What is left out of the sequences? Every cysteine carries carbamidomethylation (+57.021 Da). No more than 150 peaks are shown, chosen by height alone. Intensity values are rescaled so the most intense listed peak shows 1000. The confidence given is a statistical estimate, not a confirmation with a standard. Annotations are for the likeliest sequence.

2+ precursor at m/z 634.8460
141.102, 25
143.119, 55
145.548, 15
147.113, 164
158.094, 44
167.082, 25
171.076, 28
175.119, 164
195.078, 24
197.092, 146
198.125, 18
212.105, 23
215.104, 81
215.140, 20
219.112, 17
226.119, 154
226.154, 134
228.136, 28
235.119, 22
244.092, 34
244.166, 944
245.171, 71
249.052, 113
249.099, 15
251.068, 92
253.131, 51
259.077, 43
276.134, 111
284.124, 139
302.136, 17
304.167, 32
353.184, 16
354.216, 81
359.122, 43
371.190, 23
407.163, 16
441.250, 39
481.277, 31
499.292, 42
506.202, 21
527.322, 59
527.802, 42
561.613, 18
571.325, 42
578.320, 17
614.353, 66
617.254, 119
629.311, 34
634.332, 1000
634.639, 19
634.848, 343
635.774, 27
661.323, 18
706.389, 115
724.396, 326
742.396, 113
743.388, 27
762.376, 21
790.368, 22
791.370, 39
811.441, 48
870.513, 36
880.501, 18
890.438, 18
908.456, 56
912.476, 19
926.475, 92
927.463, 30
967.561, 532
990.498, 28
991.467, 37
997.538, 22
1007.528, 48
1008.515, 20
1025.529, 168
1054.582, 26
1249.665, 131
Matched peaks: 147.113 -> y1 +K | 244.166 -> y2 +P | 527.322 -> y5 +PSV | 614.353 -> y6 +S | 870.513 -> y8 +QK | 967.561 -> y9 +P | 1054.582 -> y10 +S | 527.802 -> y10^2 | 578.320 -> y11^2 +T | 215.104 -> b2 +[Acetyl]-AT | 302.136 -> b3 +S | 926.475 -> b9 | 1025.529 -> b10 +V | 226.154 -> y2-H2O | 197.092 -> b2-H2O | 284.124 -> b3-H2O | 908.456 -> b9-H2O | 1007.528 -> b10-H2O | 1008.515 -> b10-NH3 | 997.538 -> a10 | 634.848 -> parent^2 | 198.125 -> internal PQ-CO | 226.119 -> internal PQ | 354.216 -> internal PQK | 441.250 -> internal SPQK | 245.171 -> y2 iso1
Proposed sequence: [Acetyl]-ATSPQKSPSVPK 0.99
Molecular formula: C55H93N15O19 | Mass error: +0.2 ppm | Intensity explained: 51% | Bond coverage: 9 of 11 | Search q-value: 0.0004 | Protein: Alpha-parvin (PARVA, Q9NVD7) | Precursor neutral mass: 1267.677 Da

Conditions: Derived from Homo sapiens. Sample conditions: material: laser-microdissected glomeruli (FFPE kidney biopsy); clinical group: C3 glomerulonephritis. Cleavage enzyme: trypsin.